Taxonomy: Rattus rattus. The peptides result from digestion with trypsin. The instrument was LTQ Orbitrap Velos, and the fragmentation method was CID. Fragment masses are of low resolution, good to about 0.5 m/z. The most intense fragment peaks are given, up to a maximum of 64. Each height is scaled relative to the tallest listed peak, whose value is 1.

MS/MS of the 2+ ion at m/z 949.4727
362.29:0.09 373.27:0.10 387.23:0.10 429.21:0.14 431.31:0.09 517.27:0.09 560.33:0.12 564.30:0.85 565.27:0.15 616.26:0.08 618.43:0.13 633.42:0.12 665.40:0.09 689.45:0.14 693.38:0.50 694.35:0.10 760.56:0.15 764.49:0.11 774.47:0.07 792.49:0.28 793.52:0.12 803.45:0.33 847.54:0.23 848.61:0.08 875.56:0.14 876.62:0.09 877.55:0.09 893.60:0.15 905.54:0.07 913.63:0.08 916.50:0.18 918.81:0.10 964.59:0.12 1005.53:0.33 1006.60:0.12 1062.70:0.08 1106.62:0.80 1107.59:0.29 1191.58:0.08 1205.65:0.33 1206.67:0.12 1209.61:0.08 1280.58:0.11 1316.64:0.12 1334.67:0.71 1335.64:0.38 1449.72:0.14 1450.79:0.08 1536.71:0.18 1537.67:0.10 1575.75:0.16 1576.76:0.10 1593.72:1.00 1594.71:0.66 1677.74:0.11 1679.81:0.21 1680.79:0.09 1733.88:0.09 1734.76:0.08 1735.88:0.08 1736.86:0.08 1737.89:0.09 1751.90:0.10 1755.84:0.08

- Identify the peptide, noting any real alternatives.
  [+304.2054]-GSDEVTASSAATGTSPR (99%)

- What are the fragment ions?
  362.29: b1; 431.31: b2-18; 517.27: y5; 564.30: b3; 565.27: b3 iso1; 618.43: y6; 665.40: a4; 689.45: y7; 693.38: b4; 694.35: b4 iso1; 760.56: y8; 764.49: a5; 774.47: b5-18; 792.49: b5; 793.52: b5 iso1; 847.54: y9; 848.61: y9 iso1; 875.56: b6-18; 876.62: b6-18 iso1; 893.60: b6; 916.50: y10-18; 964.59: b7; 1005.53: y11; 1006.60: y11 iso1; 1106.62: y12; 1107.59: y12 iso1; 1191.58: b10-18; 1205.65: y13; 1206.67: y13 iso1; 1209.61: b10; 1280.58: b11; 1334.67: y14; 1335.64: y14 iso1; 1449.72: y15; 1450.79: y15 iso1; 1536.71: y16; 1537.67: y16 iso1

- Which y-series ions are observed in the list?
  y5, y6, y7, y8, y9, y11, y12, y13, y14, y15 and y16.

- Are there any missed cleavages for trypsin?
  None present.

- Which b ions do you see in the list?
  b1, b3, b4, b5, b6, b7, b10 and b11.